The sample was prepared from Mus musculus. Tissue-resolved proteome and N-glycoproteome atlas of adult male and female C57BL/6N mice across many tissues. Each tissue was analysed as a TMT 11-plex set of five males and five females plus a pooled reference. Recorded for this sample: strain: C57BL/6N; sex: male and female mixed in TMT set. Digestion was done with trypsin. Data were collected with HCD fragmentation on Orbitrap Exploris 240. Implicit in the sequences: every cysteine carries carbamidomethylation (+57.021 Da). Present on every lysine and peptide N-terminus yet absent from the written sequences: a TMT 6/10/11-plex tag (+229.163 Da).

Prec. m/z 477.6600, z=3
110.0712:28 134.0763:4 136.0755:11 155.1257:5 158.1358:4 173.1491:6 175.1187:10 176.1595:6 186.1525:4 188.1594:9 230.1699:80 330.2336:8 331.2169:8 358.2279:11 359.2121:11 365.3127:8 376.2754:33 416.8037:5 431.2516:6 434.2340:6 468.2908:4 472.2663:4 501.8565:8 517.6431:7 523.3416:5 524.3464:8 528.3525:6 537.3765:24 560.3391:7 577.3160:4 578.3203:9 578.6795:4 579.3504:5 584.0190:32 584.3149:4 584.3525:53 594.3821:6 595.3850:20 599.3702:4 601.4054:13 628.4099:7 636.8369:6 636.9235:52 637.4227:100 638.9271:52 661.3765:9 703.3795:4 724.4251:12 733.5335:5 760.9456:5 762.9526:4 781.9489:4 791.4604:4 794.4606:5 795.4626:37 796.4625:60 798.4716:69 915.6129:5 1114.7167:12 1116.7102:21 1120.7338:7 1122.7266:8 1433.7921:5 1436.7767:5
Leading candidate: QAGLVKK
Confidence in the match: 90%
Intensity explained: 19% | Backbone bonds with an ion: 5 of 6
Peaks accounted for: tag ion (230.17); a1 (330.23); b1 (358.23); y1 (376.28); y3++ (416.80); y5++ (501.86); b6++ (528.35); y6++ (537.38); b4 (599.37); y2 (733.53)